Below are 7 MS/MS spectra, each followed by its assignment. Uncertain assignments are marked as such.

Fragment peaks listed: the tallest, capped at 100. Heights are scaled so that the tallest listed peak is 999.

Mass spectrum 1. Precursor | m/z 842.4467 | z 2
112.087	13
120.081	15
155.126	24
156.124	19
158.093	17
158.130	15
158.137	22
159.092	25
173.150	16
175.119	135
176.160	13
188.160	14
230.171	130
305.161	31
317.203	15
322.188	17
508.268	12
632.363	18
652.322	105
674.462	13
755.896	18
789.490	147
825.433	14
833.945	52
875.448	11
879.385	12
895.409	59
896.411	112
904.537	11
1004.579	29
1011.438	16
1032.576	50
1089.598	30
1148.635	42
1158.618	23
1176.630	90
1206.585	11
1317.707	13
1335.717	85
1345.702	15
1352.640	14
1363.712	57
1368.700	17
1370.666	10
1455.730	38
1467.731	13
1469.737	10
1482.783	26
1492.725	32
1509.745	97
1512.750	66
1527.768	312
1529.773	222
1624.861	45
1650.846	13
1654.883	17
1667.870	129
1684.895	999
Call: (tmt)-SK(tmt)DNEGSWFR
Confidence in the match: secure, 99%
Runners-up: none
Assigned peaks: [(112.09, "immonium R-NH3"), (120.08, "immonium F"), (158.09, "y1-NH3"), (159.09, "immonium W"), (175.12, "y1"), (230.17, "intact tag"), (305.16, "y2-NH3"), (317.20, "b1"), (322.19, "y2"), (508.27, "y3"), (652.32, "y5"), (674.46, "b2"), (789.49, "b3"), (895.41, "y7"), (1004.58, "a5"), (1032.58, "b5"), (1089.60, "b6"), (1148.64, "a7"), (1158.62, "b7-H2O"), (1176.63, "b7")]

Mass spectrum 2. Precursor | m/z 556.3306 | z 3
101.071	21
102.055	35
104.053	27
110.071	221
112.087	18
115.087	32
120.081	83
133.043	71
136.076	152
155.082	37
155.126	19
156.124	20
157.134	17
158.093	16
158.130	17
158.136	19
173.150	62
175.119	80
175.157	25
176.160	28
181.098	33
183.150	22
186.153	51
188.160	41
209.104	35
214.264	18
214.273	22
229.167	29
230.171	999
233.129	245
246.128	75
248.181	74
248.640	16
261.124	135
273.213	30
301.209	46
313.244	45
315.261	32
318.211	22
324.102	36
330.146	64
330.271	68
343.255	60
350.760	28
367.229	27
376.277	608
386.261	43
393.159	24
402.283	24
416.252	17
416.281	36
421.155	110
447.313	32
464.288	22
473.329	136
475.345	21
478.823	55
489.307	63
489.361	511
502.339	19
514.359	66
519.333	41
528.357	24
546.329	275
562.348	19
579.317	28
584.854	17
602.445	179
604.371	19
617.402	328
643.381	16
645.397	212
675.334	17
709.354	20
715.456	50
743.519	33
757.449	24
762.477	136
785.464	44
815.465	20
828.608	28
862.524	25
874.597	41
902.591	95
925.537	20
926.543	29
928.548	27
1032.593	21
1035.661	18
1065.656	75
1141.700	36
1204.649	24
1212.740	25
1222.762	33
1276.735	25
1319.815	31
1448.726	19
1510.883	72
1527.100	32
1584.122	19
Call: K(tmt)MGVPYC(cam)IIK(tmt)
Confidence in the match: probable, 95%
Runners-up: none
Assigned peaks: [(104.05, "immonium M"), (133.04, "immonium C(cam)"), (136.08, "immonium Y"), (230.17, "intact tag"), (330.27, "a1"), (376.28, "y1"), (421.16, "internal PYC(cam)"), (489.31, "b2"), (489.36, "y2"), (546.33, "b3"), (602.45, "y3"), (617.40, "a4"), (645.40, "b4"), (762.48, "y4"), (925.54, "y5")]

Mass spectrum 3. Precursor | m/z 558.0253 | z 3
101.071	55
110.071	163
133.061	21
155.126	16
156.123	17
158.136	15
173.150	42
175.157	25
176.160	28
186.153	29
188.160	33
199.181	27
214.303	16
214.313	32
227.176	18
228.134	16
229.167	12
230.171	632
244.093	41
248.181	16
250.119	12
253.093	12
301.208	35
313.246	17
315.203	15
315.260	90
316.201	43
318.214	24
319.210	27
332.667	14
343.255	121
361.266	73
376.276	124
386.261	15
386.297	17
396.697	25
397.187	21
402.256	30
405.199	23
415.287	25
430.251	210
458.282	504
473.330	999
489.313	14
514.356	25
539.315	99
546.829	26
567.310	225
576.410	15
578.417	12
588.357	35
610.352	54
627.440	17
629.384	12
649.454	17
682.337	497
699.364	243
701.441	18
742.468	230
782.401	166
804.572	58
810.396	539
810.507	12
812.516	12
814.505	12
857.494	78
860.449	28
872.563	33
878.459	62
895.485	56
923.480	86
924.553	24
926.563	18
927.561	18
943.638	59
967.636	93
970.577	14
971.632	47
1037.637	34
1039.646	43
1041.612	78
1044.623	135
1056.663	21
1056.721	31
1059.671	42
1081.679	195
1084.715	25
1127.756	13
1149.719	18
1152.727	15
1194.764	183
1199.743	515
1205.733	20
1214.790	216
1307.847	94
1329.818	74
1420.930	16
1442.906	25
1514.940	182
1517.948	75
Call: (tmt)-LN(deam)GK(tmt)VIDPK(tmt)
Confidence in the match: secure, 99%
Runners-up: none
Assigned peaks: [(230.17, "intact tag"), (315.26, "a1"), (343.26, "b1"), (376.28, "y1"), (458.28, "b2"), (473.33, "y2"), (514.36, "internal GK(tmt)V"), (588.36, "y3"), (627.44, "internal GK(tmt)VI"), (629.38, "internal N(deam)GK(tmt)V"), (701.44, "y4"), (872.56, "b4"), (943.64, "a5"), (971.63, "b5"), (1056.72, "a6"), (1084.72, "b6"), (1199.74, "b7"), (1214.79, "y7"), (1329.82, "y8")]

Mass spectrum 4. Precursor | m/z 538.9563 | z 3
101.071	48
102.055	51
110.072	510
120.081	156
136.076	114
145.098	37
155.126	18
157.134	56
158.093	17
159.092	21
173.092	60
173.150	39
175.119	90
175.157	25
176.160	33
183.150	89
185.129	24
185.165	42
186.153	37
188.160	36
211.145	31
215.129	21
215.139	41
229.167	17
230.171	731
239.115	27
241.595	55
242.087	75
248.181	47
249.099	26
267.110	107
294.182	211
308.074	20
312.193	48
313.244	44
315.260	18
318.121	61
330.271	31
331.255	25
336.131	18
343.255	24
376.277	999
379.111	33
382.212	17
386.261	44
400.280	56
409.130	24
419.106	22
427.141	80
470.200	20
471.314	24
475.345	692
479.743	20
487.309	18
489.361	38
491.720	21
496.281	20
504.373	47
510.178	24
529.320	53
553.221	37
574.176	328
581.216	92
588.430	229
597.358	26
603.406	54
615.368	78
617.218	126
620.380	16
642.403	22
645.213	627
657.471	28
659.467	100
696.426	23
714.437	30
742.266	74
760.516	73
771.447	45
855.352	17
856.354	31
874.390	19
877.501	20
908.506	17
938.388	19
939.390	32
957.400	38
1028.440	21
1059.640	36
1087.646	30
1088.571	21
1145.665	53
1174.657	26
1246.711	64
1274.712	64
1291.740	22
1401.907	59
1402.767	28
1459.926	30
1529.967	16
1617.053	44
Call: HEC(cam)M(ox)APLTALVK(tmt)
Confidence in the match: secure, 99%
Runners-up: none
Assigned peaks: [(102.06, "immonium E"), (110.07, "immonium H"), (145.10, "internal TA-CO"), (157.13, "internal AL-CO"), (173.09, "internal TA"), (183.15, "internal PL-CO"), (185.13, "internal AL"), (211.15, "internal PL"), (215.14, "internal LT"), (230.17, "intact tag"), (239.12, "a2"), (249.10, "b2-H2O"), (267.11, "b2"), (294.18, "internal PLT-H2O"), (308.07, "internal C(cam)M(ox)"), (312.19, "internal PLT"), (376.28, "y1"), (379.11, "internal C(cam)M(ox)A"), (409.13, "b3-H2O"), (427.14, "b3"), (475.35, "y2"), (510.18, "b4-CH4SO"), (574.18, "b4"), (581.22, "b5-CH4SO"), (588.43, "y3"), (617.22, "a5"), (645.21, "b5"), (659.47, "y4"), (742.27, "b6"), (760.52, "y5"), (855.35, "b7"), (938.39, "b8-H2O")]

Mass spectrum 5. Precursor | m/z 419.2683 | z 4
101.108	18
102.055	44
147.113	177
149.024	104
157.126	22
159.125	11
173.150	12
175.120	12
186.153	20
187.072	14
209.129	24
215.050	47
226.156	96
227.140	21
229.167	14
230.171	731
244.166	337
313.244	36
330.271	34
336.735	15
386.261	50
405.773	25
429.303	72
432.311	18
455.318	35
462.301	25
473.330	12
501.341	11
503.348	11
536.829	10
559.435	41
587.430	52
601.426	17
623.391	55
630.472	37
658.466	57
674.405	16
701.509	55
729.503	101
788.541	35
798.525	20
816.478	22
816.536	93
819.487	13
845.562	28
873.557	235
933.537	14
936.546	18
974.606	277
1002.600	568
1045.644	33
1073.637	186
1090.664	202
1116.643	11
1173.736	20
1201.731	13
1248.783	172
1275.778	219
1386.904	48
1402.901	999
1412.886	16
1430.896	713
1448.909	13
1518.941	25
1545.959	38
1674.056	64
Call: no confident match

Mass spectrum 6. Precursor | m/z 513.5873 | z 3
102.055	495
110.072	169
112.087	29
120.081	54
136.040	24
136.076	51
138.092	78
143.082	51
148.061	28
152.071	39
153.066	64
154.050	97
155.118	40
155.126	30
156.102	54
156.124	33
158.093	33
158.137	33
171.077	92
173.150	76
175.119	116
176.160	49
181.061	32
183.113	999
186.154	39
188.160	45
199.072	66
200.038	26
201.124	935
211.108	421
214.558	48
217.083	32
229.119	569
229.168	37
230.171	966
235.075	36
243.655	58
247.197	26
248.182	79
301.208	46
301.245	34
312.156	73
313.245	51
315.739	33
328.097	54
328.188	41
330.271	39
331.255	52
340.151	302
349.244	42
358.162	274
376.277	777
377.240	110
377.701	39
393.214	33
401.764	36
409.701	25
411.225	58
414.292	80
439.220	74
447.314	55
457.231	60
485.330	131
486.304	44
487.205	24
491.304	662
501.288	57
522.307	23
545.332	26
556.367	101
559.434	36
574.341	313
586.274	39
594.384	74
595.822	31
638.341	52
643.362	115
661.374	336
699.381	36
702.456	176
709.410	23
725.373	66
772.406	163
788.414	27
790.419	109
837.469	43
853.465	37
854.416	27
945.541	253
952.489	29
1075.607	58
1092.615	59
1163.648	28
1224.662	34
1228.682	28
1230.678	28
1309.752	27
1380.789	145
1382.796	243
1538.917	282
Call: EVEVEVESM(ox)DK(tmt)
Confidence in the match: secure, 99%
Runners-up: none
Assigned peaks: [(102.06, "a1"), (201.12, "a2"), (211.11, "b2-H2O"), (229.12, "b2"), (230.17, "intact tag"), (328.19, "internal VEV"), (340.15, "b3-H2O"), (358.16, "b3"), (376.28, "y1"), (439.22, "b4-H2O"), (457.23, "b4"), (491.30, "y2"), (574.34, "y3-CH4SO"), (586.27, "b5"), (638.34, "y3"), (661.37, "y4-CH4SO"), (725.37, "y4"), (790.42, "y5-CH4SO"), (854.42, "y5")]

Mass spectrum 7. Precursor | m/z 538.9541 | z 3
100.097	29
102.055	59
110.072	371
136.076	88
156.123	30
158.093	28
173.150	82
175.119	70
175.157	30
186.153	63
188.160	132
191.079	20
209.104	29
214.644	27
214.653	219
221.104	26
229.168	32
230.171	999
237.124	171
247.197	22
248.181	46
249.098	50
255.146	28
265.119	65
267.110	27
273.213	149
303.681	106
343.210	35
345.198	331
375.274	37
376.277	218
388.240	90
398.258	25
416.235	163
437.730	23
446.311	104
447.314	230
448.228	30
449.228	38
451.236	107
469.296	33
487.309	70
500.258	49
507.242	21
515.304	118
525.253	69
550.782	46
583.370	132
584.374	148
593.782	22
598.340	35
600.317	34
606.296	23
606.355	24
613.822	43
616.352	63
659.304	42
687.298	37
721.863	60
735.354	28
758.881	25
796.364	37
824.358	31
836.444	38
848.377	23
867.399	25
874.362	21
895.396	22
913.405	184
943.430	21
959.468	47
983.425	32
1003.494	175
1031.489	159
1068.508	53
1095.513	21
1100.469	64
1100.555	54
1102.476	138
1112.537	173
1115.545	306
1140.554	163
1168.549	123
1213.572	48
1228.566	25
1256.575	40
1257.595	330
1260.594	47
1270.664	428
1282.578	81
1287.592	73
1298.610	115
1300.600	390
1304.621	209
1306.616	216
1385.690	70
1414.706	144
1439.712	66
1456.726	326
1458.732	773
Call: (tmt)-DAVTYTEHAK(tmt) + a sodium ion in place of a proton (+21.982 Da) (site open)
Confidence in the match: probable, 90%
Runners-up: none
Assigned peaks: [(110.07, "immonium H"), (136.08, "immonium Y"), (230.17, "intact tag"), (345.20, "b1"), (376.28, "y1"), (388.24, "a2"), (416.24, "b2"), (447.31, "y2"), (487.31, "a3"), (500.26, "y6^2"), (515.30, "b3"), (550.78, "y7^2"), (584.37, "y3"), (598.34, "b4-H2O"), (600.32, "y8^2"), (616.35, "b4"), (836.44, "y5"), (1003.49, "a7"), (1031.49, "b7"), (1100.56, "y7"), (1140.55, "a8"), (1168.55, "b8"), (1270.66, "y9")]

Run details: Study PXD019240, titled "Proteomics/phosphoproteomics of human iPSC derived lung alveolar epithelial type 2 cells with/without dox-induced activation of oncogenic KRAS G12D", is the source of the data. The sample material stems from Homo sapiens. Tryptic digestion, TMT 10-plex labelling of eight samples, pooling, basic reversed-phase HPLC into 12 fractions; each fraction analysed directly for proteome and after phosphopeptide enrichment; HCD on Q Exactive HF-X; MaxQuant/Andromeda peak lists. The proteins had been digested by trypsin. Analysis was carried out on Q Exactive HF-X. Where isotope peaks gave a fragment's charge, it was converted to its singly charged m/z.